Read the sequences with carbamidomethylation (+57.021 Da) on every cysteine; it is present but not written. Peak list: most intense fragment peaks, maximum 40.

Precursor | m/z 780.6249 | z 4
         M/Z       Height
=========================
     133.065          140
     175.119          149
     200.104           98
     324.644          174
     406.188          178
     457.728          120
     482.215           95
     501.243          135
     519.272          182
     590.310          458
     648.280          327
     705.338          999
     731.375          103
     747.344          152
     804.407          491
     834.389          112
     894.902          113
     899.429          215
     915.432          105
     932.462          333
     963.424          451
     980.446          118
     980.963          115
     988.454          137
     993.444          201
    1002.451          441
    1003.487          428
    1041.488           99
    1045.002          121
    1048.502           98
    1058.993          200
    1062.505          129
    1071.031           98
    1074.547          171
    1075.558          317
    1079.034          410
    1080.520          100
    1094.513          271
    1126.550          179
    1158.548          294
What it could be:
1) RSEAGM(ox)VTDPVTCRPDNTLAQVDALCAR | near certain
Modified residues: oxidation on M6
Mass error: +3.6 ppm
Share of listed intensity explained: 74%
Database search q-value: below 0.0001
Organism: Mycobacterium tuberculosis
Neutral mass: 3118.470 Da
Fragment ions: 175.119 = y1; 406.188 = y3; 519.272 = y4; 590.310 = y5; 705.338 = y6; 804.407 = y7; 932.462 = y8; 1079.034 = y19++; 988.454 = y27+++; 501.243 = b5; 648.280 = b6; 324.644 = b6++; 747.344 = b7; 963.424 = b9; 482.215 = b9++; 894.902 = b16++; 1002.451 = b18++; 1058.993 = b19++; 1094.513 = b20++; 1158.548 = b21++; 915.432 = y8-NH3; 457.728 = y8-H2O++; 899.429 = b9-CH4SO; 993.444 = b18-H2O++; 200.104 = int(AQ)

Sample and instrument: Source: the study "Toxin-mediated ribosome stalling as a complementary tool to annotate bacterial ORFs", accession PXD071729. The sample material stems from Mycobacterium tuberculosis H37Rv. The digestion used trypsin. Source instrument: Orbitrap Eclipse.